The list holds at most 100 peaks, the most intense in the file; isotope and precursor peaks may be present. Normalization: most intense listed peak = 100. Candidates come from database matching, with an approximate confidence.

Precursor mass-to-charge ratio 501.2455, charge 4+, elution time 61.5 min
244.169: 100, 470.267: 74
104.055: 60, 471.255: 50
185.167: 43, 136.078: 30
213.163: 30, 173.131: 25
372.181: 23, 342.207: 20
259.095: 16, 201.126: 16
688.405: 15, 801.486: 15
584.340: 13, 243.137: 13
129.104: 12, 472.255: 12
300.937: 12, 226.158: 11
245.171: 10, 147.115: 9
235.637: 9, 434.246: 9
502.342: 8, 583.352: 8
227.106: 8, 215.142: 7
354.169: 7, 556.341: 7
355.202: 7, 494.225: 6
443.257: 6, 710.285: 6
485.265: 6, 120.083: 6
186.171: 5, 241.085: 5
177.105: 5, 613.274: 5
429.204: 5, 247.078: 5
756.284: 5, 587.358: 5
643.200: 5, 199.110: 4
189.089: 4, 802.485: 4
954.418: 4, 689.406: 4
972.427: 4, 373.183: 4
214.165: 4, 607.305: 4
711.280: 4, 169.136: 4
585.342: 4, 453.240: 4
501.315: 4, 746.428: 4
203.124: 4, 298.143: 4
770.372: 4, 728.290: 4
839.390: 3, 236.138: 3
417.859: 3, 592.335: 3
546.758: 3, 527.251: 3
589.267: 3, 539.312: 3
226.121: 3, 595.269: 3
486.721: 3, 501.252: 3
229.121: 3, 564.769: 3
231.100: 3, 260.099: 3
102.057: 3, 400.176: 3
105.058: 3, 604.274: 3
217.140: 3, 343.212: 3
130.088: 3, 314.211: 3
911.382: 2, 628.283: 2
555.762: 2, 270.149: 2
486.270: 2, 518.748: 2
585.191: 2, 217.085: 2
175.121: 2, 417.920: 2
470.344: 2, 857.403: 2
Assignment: VIEELMDTVDSYIPEPK plus an aluminium ion in place of three protons (+23.958 Da), site not determined
Confidence: 90%
Measured neutral mass: 2000.953 Da
Peak identities: immonium E (102.057); immonium M (104.055); immonium M 13C (105.058); y1-H2O (129.104); y1-NH3 (130.088); immonium Y (136.078); y1 (147.115); internal TV-CO (173.131); a2 (185.167); a2 13C (186.171); internal DT-CO (189.089); internal TV (201.126); b2 (213.163); b2 13C (214.165); internal IE-CO (215.142); internal DT (217.085); y2-H2O (226.158); internal EE-CO (231.100); internal EE-H2O (241.085); internal IE (243.137); y2 (244.169); y2 13C (245.171); internal MD (247.078); internal EE (259.095); internal EE 13C (260.099); a3 (314.211); b3 (342.207); b3 13C (343.212); internal IEE-H2O (354.169); internal IEE (372.181); internal IEE 13C (373.183); y7^2 (429.204); a4 (443.257); b4-H2O (453.240); b4 (471.255); b4 13C (472.255); internal IEEL (485.265); internal IEEL 13C (486.270); y8^2 (486.721); y4 (494.225); y9-H2O^2 (527.251); a5 (556.341); b5 (584.340); b5 13C (585.342); y5 (607.305); y6 (770.372); y7-H2O (839.390); y7 (857.403); y8-H2O (954.418); y8 (972.427)

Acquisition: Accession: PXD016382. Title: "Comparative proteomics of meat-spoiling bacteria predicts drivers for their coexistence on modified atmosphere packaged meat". Conditions of this sample: material: bacterial cells; medium: meat simulation medium; time: exponential growth phase. enzyme=trypsin. Fragmentation by HCD; spectra measured on Q Exactive HF-X.